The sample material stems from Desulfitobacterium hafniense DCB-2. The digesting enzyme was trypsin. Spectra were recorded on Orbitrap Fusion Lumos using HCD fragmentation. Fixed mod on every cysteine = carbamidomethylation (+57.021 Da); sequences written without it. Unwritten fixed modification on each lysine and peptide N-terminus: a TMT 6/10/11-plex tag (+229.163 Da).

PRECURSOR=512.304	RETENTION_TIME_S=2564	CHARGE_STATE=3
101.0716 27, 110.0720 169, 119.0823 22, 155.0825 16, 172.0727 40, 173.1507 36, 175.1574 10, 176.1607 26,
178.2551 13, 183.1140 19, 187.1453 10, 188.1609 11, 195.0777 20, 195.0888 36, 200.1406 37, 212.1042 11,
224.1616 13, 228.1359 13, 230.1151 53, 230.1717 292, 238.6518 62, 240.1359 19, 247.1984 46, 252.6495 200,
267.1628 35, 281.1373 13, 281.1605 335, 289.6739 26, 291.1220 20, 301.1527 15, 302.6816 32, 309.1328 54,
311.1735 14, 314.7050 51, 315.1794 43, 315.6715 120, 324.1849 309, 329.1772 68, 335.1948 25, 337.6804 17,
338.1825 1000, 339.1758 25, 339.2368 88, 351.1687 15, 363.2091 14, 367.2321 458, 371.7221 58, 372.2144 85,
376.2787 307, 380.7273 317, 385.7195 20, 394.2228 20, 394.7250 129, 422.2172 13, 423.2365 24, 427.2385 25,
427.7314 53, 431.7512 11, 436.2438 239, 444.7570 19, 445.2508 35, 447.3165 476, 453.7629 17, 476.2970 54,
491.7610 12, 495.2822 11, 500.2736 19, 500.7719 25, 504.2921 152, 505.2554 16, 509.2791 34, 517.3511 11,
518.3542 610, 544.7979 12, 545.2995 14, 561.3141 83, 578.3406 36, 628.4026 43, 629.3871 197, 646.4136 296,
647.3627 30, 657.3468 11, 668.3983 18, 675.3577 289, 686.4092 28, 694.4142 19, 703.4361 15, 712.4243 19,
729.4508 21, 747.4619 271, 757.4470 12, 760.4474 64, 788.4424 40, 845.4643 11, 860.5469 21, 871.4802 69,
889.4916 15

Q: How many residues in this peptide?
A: Number of residues: 10.

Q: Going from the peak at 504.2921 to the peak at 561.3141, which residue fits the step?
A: Gap: 57.0220 | Match: glycine (G) | Residue mass: 57.0215

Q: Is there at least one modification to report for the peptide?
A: No reportable modification.

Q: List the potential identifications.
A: {"HHGNITQAAK": "99%"}

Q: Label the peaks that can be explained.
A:
m/z 101.0716: immonium Q
m/z 110.0720: immonium H
m/z 172.0727: internal GN
m/z 195.0888: internal HG
m/z 200.1406: internal NI-28
m/z 212.1042: internal TQ-18
m/z 224.1616: y2(2+)
m/z 228.1359: internal NI
m/z 230.1151: internal TQ
m/z 230.1717: whole tag
m/z 252.6495: b2(2+)
m/z 281.1605: b3(2+)
m/z 301.1527: internal TQA
m/z 309.1328: internal HGN
m/z 329.1772: b4-18(2+)
m/z 338.1825: b4(2+)
m/z 339.2368: a1
m/z 367.2321: b1
m/z 376.2787: y1
m/z 385.7195: b5-18(2+)
m/z 394.7250: b5(2+)
m/z 422.2172: internal HGNI
m/z 436.2438: b6-18(2+)
m/z 445.2508: b6(2+)
m/z 447.3165: y2
m/z 476.2970: a2
m/z 500.2736: b7-18(2+)
m/z 504.2921: b2
m/z 509.2791: b7(2+)
m/z 518.3542: y3
m/z 544.7979: b8(2+)
m/z 545.2995: b8(2+) isotope
m/z 561.3141: b3
m/z 628.4026: y4-18
m/z 629.3871: y4-17
m/z 646.4136: y4
m/z 647.3627: a4
m/z 657.3468: b4-18
m/z 675.3577: b4
m/z 729.4508: y5-18
m/z 747.4619: y5
m/z 760.4474: a5
m/z 788.4424: b5
m/z 860.5469: y6
m/z 871.4802: b6-18
m/z 889.4916: b6

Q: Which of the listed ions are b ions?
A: b1, b2, b3, b4, b5, b6, b7 and b8.